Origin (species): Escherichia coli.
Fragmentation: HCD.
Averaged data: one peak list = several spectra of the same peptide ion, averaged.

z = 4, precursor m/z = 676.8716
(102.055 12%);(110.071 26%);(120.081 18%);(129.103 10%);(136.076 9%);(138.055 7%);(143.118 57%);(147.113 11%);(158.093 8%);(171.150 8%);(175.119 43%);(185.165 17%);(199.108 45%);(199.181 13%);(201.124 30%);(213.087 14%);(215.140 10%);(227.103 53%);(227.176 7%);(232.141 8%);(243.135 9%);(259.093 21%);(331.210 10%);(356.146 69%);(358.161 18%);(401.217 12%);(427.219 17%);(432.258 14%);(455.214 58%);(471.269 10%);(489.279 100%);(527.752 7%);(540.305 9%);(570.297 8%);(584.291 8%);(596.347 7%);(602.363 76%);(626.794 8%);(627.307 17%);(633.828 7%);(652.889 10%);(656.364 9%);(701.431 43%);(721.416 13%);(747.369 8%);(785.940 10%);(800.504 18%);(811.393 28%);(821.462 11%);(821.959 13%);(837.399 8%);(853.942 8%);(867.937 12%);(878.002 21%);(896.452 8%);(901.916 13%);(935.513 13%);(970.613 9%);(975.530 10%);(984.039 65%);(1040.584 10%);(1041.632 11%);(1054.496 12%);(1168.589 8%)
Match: GLPEEVIPDLAEHLQAGIVVLGTVGR + a sodium ion in place of a proton (+21.982 Da) (site open)
Probability: 0.99
Protein: Universal stress protein E (uspE, P0AAC0)
Species: Escherichia coli
Explained peaks:
(102.055 12%) <E immonium>;(110.071 26%) <H immonium>;(120.081 18%) <none>;(129.103 10%) <none>;(136.076 9%) <none>;(138.055 7%) <none>;(143.118 57%) <a2>;(147.113 11%) <none>;(158.093 8%) <y1-NH3>;(171.150 8%) <none>;(175.119 43%) <y1>;(185.165 17%) <none>;(199.108 45%) <int(PE-CO)>;(199.181 13%) <none>;(201.124 30%) <int(TV)>;(213.087 14%) <int(PD)>;(215.140 10%) <none>;(227.103 53%) <int(PE)>;(227.176 7%) <none>;(232.141 8%) <y2>;(243.135 9%) <none>;(259.093 21%) <int(EE)>;(331.210 10%) <y3>;(356.146 69%) <int(PEE)>;(358.161 18%) <int(EEV)>;(401.217 12%) <none>;(427.219 17%) <none>;(432.258 14%) <y4>;(455.214 58%) <int(PEEV)>;(471.269 10%) <y5-H2O>;(489.279 100%) <y5>;(527.752 7%) <none>;(540.305 9%) <none>;(570.297 8%) <none>;(584.291 8%) <none>;(596.347 7%) <none>;(602.363 76%) <y6>;(626.794 8%) <none>;(627.307 17%) <none>;(633.828 7%) <none>;(652.889 10%) <none>;(656.364 9%) <y19³⁺>;(701.431 43%) <y7>;(721.416 13%) <none>;(747.369 8%) <none>;(785.940 10%) <y15²⁺>;(800.504 18%) <y8>;(811.393 28%) <none>;(821.462 11%) <y16²⁺>;(821.959 13%) <y16²⁺ 13C>;(837.399 8%) <none>;(853.942 8%) <none>;(867.937 12%) <b16²⁺>;(878.002 21%) <y17²⁺>;(896.452 8%) <b17²⁺>;(901.916 13%) <none>;(935.513 13%) <y18²⁺>;(970.613 9%) <y10>;(975.530 10%) <y19-NH3²⁺>;(984.039 65%) <y19²⁺>;(1040.584 10%) <y20²⁺>;(1041.632 11%) <none>;(1054.496 12%) <none>;(1168.589 8%) <none>